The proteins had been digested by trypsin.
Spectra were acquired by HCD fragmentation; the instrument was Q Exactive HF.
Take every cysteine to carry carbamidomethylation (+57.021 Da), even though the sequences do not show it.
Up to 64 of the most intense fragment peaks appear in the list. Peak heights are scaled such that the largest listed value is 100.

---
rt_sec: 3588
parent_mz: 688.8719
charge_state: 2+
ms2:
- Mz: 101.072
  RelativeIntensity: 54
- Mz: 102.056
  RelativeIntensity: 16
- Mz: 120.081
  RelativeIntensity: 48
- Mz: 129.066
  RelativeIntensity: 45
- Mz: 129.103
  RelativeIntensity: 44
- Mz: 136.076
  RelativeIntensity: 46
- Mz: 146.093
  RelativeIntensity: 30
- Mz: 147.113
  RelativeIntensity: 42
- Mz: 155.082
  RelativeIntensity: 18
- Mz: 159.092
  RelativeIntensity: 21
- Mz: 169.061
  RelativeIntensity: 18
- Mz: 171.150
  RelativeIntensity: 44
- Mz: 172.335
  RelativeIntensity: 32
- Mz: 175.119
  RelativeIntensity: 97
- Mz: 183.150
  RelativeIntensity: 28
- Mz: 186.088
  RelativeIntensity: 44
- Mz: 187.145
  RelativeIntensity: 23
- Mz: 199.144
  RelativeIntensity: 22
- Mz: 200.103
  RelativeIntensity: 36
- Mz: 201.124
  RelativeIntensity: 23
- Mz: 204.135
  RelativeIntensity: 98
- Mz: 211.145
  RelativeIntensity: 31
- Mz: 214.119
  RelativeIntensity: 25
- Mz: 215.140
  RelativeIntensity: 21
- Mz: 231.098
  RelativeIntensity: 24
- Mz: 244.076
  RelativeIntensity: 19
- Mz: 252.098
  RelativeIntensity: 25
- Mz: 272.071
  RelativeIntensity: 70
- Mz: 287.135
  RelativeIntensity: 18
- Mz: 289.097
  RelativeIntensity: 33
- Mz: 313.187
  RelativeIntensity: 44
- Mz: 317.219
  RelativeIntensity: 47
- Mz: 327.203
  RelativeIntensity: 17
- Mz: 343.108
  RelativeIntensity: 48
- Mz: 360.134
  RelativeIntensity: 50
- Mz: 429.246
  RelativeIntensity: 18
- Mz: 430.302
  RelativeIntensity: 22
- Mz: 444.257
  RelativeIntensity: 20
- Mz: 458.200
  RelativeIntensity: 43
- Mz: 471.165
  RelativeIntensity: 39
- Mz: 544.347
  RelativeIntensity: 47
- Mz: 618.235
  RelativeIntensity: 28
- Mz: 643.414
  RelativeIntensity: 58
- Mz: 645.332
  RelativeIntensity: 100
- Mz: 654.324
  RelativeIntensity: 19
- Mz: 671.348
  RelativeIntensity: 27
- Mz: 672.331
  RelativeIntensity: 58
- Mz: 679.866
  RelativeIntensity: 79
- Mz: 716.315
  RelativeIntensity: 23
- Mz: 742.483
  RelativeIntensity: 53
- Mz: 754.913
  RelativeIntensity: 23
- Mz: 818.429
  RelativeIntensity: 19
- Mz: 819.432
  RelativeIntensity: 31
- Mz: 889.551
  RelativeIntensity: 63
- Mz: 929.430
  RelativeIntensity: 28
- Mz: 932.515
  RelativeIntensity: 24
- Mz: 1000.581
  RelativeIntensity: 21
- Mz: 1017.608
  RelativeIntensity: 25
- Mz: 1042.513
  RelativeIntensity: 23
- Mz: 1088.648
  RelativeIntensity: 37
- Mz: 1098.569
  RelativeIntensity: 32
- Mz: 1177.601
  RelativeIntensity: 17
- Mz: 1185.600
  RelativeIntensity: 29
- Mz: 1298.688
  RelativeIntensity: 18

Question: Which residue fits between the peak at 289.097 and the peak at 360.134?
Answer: Taking the difference yields 71.037, in agreement with alanine (A), residue mass 71.037.

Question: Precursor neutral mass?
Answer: 1375.729 Da = 2 × (m/z − 1.00728).

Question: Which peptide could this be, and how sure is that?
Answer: QCAQFVVNLLGK
Posterior probability: 0.99

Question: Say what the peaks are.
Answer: {"y1": 147.113, "y2": 204.135, "y3": 317.219, "y4": 430.302, "y5": 544.347, "y6": 643.414, "y7": 742.483, "y8": 889.551, "y9": 1017.608, "y10": 1088.648, "b2": 289.097, "b3": 360.134, "y1-H2O": 129.103, "y9-NH3": 1000.581, "b2-NH3": 272.071, "b3-NH3": 343.108, "b4-NH3": 471.165, "b5-NH3": 618.235, "b6-H2O": 716.315, "b8-H2O": 929.430, "b9-H2O": 1042.513, "a1": 101.072, "precursor-H2O²⁺": 679.866, "int(VV-CO)": 171.150, "int(VV)": 199.144, "int(AQ)": 200.103, "int(VN)": 214.119, "int(VVN)": 313.187, "int(VNL)": 327.203, "imm. F": 120.081}
Probably mixed in: GQVCLPIISPENWKPATR, charge 3, m/z 689.37; its peaks: y1 175.119, b2 186.088, y4 444.257, y9 1098.569, y10 1185.600, y11 1298.688